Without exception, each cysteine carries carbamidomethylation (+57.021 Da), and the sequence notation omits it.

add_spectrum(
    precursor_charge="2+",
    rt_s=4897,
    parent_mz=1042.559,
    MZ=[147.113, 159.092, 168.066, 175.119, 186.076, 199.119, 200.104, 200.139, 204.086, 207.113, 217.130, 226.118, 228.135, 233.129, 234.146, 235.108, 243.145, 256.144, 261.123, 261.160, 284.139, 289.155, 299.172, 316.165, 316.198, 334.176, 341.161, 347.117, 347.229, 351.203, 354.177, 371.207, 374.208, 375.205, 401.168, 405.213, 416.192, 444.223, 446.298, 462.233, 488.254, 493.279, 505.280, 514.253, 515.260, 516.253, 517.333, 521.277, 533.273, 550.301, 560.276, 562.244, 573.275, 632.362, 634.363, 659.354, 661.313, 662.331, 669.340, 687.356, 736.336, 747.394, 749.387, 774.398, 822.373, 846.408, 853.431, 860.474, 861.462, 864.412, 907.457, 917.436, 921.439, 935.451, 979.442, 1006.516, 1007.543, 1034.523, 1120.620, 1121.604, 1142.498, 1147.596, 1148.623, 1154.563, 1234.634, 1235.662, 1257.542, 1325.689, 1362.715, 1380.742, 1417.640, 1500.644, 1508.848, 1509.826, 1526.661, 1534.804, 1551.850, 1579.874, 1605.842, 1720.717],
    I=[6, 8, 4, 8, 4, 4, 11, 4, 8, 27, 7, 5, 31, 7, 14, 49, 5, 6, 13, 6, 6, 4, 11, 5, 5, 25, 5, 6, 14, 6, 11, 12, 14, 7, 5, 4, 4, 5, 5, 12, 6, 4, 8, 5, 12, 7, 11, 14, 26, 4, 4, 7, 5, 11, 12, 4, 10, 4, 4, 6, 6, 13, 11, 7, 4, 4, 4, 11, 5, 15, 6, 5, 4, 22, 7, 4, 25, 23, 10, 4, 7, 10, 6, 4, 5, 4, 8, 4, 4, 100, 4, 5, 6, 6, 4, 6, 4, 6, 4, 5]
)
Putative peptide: SFVQAK[+43.0058]PYIFIDDAVISK [0.90]
PTMs: carbamylation on K6; Molecular formula: C98H150N22O28
Assigned peaks: y1 at 147.113 | int. QA at 200.104 | int. VQ-28 at 200.139 | a2 at 207.113 | int. VQ at 228.135 | int. PY-28 at 233.129 | y2 at 234.146 | b2 at 235.108 | int. AK[+43.0058] at 243.145 | int. PY at 261.123 | int. IF at 261.160 | int. VQA at 299.172 | b3-18 at 316.165 | b3 at 334.176 | y3 at 347.229 | int. QAK[+43.0058] at 371.207 | int. PYI at 374.208 | int. FVQ at 375.205 | int. DDAV at 401.168 | b4-18 at 444.223 | y4 at 446.298 | b4 at 462.233 | a5 at 505.280 | b5-18 at 515.260 | y5 at 517.333 | int. PYIF at 521.277 | b5 at 533.273 | y6 at 632.362 | int. PYIFI at 634.363 | y7 at 747.394 | int. PYIFID at 749.387 | y8 at 860.474 | y9 at 1007.543 | y10 at 1120.620 | y12 at 1380.742 | y13-17 at 1534.804 | y13 at 1551.850 | y14-17 at 1605.842

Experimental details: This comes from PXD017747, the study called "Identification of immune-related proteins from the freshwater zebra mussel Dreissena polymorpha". Species: Dreissena polymorpha. The proteins had been digested by trypsin. Mass spectrometer: Q Exactive HF.